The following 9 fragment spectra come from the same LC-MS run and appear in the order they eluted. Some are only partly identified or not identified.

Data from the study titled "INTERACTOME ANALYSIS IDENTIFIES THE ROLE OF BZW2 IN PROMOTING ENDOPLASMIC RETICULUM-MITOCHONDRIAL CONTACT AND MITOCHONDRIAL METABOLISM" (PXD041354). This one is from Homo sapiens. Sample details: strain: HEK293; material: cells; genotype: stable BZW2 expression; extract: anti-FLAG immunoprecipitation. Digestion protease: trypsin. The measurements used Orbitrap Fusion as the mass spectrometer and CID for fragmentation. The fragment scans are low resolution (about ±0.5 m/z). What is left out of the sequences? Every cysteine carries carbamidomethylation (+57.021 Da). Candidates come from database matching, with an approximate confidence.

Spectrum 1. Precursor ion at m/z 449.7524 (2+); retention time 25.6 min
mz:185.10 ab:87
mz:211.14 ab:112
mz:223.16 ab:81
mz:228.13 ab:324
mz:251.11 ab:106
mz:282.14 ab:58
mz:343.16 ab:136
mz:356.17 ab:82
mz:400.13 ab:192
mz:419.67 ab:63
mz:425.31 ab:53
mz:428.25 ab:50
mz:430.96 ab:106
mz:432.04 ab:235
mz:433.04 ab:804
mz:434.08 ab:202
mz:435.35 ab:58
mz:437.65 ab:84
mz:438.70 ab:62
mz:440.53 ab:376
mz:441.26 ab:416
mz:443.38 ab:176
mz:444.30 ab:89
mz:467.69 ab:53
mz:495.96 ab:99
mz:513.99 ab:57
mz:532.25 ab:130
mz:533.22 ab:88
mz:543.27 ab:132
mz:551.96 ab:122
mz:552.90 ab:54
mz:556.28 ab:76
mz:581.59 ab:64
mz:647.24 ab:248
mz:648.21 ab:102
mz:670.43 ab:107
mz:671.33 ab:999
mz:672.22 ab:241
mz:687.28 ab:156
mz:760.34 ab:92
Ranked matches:
  VQQSLGTR[+10.0083] (prob. 0.99)
Chemical formula: C30[13C]6H65N9[15N]4O13
Calculated mass: 897.4907 Da
Precursor error: -0.6 ppm
Bonds covered: 5 of 7
Measured neutral mass: 897.490 Da
Ion assignments: y1 185.10, b2-NH3 211.14, b2 228.13, y3 343.16, b3 356.17, y7++ 400.13, b4-H2O 425.31, precursor-H2O++ 440.53, y5 543.27, b5 556.28, y6 671.33, y6 iso1 672.22

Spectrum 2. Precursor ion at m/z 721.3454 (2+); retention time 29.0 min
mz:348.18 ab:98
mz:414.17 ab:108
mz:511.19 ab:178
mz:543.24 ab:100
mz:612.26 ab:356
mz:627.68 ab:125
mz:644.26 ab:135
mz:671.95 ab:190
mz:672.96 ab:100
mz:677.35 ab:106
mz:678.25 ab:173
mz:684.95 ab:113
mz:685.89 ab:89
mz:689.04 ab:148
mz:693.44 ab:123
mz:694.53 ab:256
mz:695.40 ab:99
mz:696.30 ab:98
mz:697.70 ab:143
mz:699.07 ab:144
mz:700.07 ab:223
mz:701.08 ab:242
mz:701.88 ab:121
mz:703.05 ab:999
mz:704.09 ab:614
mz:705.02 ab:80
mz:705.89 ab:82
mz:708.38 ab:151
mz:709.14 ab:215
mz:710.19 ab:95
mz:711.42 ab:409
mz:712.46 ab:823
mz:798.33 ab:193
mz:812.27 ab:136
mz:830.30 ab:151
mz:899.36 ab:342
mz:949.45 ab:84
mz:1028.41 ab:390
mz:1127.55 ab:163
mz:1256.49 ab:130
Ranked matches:
  GQEVETSVTYYR[+10.0083] (prob. 0.99)
Chemical formula: C56[13C]6H94N12[15N]4O23
Calculated mass: 1440.6760 Da
Precursor error: +0.1 ppm
Bonds covered: 9 of 11
Measured neutral mass: 1440.676 Da
Ion assignments: y2 348.18, b4 414.17, y3 511.19, b5 543.24, y4 612.26, b6 644.26, y5 711.42, precursor-H2O++ 712.46, y6 798.33, b8-H2O 812.27, b8 830.30, y7 899.36, y8 1028.41, y9 1127.55, y10 1256.49

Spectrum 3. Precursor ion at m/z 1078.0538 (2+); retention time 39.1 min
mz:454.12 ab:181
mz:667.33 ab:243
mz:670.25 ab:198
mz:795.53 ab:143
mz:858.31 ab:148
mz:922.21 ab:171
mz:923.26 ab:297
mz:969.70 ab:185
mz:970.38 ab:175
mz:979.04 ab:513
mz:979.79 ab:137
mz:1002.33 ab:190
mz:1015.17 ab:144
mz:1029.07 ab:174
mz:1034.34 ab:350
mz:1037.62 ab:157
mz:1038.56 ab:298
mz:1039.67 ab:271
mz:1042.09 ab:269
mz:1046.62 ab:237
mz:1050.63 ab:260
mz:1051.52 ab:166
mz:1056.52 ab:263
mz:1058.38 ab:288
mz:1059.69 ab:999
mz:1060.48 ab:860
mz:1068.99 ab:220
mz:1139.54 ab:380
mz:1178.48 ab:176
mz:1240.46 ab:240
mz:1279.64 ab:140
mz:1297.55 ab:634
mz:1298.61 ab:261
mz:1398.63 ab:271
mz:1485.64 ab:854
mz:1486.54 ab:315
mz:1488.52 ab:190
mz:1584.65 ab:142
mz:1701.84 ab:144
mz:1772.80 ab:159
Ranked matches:
  VVLGDSVSTGTTDQQGGVAEVK[+8.0142] (prob. 0.99)
Chemical formula: C83[13C]6H151N23[15N]2O36
Calculated mass: 2154.0896 Da
Precursor error: +1.6 ppm
Bonds covered: 12 of 21
Measured neutral mass: 2154.093 Da
Ion assignments: y4 454.12, y7 667.33, b7 670.25, y8 795.53, b9 858.31, y19++ 922.21, y20++ 979.04, y10 1038.56, precursor-H2O++ 1068.99, y11 1139.54, y12 1240.46, y13-H2O 1279.64, y13 1297.55, y13 iso1 1298.61, y14 1398.63, y15 1485.64, y15 iso1 1486.54, b15 1488.52, y16 or b17-H2O 1584.65, b18 1701.84, b19 1772.80

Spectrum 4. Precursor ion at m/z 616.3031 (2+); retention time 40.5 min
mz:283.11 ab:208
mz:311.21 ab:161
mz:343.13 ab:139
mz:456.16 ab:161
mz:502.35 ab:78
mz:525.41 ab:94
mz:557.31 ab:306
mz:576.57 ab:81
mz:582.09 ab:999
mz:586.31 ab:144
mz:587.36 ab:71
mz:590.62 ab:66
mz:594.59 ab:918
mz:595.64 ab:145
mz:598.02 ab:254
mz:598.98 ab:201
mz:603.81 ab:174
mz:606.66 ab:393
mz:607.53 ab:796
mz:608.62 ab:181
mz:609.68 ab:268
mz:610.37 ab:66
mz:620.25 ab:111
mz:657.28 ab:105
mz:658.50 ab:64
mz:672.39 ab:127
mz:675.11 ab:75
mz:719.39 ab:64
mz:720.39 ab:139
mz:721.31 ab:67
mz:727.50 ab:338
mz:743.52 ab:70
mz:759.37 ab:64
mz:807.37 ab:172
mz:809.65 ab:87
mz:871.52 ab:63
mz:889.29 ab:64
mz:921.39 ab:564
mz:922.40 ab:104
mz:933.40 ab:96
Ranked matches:
  YFNSYTLTGR[+10.0083] (prob. 0.99)
Chemical formula: C50[13C]6H80N10[15N]4O17
Calculated mass: 1230.5909 Da
Precursor error: +0.6 ppm
Bonds covered: 6 of 9
Measured neutral mass: 1230.592 Da
Ion assignments: a2 283.11, b2 311.21, y3 343.13, y4 456.16, y5 557.31, precursor-H2O++ 607.53, b5-H2O 657.28, b5 675.11, y6 720.39, y6 iso1 721.31, b6-NH3 759.37, y7 807.37, b7 889.29, y8 921.39, y8 iso1 922.40

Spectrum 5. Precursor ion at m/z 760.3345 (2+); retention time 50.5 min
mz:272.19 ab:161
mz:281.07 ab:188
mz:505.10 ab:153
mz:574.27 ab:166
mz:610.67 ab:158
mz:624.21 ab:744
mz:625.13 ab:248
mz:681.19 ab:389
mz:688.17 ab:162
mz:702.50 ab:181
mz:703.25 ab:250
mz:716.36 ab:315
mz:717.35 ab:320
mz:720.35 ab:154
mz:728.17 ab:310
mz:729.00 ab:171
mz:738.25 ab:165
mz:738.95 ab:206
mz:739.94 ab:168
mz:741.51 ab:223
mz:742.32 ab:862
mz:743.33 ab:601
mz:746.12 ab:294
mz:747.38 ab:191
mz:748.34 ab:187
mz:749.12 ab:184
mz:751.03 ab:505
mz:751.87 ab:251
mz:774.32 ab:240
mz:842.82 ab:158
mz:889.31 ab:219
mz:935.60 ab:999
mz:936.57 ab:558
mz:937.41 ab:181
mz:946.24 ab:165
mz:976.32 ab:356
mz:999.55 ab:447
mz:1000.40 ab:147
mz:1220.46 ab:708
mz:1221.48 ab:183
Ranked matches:
  WLDESDAEM[+15.9949]ELR[+10.0083] (prob. 0.99)
Chemical formula: C57[13C]6H96N12[15N]4O25S
Calculated mass: 1518.6536 Da
Precursor error: +0.6 ppm
Bonds covered: 6 of 11
Measured neutral mass: 1518.654 Da
Ion assignments: a2 272.19, y2-NH3 281.07, y4 574.27, y10++ 610.67, y5 703.25, b6-H2O 728.17, b6-H2O iso1 729.00, b6 746.12, precursor-H2O++ 751.03, y6 774.32, y7 889.31, b8 946.24, y8 976.32, y10 1220.46, y10 iso1 1221.48

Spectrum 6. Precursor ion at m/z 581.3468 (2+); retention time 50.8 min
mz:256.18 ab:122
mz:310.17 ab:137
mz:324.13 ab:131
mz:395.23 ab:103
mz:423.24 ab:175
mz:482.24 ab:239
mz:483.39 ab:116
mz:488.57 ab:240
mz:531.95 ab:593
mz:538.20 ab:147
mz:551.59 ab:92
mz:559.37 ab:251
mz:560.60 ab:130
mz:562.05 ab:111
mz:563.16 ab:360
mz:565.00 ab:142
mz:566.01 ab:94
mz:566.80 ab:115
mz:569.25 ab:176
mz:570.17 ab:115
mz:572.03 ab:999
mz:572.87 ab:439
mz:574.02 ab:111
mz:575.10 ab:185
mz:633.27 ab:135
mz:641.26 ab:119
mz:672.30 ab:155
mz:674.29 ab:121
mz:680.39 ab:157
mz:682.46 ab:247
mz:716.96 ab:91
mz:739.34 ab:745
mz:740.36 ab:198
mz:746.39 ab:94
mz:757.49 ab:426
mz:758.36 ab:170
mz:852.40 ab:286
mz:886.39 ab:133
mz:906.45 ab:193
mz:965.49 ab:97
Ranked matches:
  VPLIGSLPEAR[+10.0083] (prob. 0.98)
Chemical formula: C46[13C]6H90N10[15N]4O15
Calculated mass: 1160.6793 Da
Precursor error: -0.2 ppm
Bonds covered: 7 of 10
Measured neutral mass: 1160.679 Da
Ion assignments: y2 256.18, b3 310.17, a4 395.23, b4 423.24, y4 482.24, y10++ 531.95, precursor-H2O++ 572.03, b7 680.39, y6 682.46, y7 739.34, y7 iso1 740.36, y8 852.40, b9 906.45, y9 965.49

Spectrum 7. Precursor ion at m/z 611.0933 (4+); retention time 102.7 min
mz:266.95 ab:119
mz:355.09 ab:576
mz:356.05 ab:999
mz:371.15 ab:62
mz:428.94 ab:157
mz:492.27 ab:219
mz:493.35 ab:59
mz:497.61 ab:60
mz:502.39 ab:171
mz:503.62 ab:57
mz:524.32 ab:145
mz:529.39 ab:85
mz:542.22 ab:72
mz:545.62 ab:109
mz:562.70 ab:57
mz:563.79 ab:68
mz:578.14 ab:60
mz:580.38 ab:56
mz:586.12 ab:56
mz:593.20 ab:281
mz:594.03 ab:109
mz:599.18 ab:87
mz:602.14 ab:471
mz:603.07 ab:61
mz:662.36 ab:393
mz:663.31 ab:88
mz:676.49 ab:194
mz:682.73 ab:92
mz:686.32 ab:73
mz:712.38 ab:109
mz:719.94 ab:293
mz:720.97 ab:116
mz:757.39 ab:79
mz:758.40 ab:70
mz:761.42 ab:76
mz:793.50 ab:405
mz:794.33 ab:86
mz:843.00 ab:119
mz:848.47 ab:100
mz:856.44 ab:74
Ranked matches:
  QYAPLLAVFSSQGQSELILLQK[+8.0142] (prob. 0.60)
Measured neutral mass: 2440.344 Da
Ion assignments: b8++ 428.94, y4-NH3 492.27, y4-NH3 iso1 493.35, b9++ 502.39, b11-H2O++ 580.38, y12++ 676.49, b6 686.32, y13++ 719.94, b7 757.39, y14++ 793.50, y15++ 843.00, b8 856.44

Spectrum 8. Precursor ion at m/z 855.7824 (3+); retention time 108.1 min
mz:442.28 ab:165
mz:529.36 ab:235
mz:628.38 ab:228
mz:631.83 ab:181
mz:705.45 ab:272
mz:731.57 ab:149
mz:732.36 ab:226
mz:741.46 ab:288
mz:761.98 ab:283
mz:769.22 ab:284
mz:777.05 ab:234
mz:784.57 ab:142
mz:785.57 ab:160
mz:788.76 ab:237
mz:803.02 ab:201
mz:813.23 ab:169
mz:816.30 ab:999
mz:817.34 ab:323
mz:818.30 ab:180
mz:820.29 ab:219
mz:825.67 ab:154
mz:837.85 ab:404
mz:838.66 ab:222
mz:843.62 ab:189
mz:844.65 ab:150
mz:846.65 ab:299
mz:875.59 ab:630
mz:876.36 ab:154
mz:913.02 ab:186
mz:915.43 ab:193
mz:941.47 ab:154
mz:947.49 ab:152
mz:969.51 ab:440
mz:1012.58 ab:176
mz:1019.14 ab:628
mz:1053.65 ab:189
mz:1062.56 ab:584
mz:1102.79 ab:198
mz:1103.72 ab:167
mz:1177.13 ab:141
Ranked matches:
  HVVDATLQEEACSLASLLVSVTSK[+8.0142] (prob. 0.90)
Chemical formula: C103[13C]6H185N27[15N]2O39S
Calculated mass: 2564.3247 Da
Precursor error: +0.3 ppm
Bonds covered: 7 of 23
Measured neutral mass: 2564.325 Da
Ion assignments: y4 442.28, y5 529.36, y6 628.38, y7 741.46, b15++ 813.23, b17++ 913.02, y17++ 915.43, y9 941.47, b18++ 969.51, y10 1012.58, b19++ 1019.14, b20-H2O++ 1053.65, b20++ 1062.56

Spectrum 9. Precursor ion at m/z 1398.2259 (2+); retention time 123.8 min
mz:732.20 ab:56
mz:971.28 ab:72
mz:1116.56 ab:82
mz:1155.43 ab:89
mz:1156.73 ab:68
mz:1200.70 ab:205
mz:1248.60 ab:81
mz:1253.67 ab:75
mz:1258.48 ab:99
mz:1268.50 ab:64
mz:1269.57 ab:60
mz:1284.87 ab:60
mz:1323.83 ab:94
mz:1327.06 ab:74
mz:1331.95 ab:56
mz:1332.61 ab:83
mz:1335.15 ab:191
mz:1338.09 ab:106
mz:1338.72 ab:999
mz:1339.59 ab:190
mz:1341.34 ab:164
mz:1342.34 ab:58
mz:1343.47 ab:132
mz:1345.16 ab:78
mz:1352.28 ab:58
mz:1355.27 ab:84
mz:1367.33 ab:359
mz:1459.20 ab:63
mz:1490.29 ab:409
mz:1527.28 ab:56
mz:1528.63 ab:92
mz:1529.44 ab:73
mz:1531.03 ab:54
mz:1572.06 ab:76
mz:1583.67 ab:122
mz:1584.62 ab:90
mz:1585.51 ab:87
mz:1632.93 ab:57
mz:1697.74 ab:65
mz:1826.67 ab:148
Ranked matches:
  GILVASDSGAVELWELDENETLIVSK[+8.0142] (prob. 0.60)
Measured neutral mass: 2794.437 Da
Ion assignments: y10 1155.43, y11 1268.50, y11 iso1 1269.57, y13 1583.67, y13 iso1 1584.62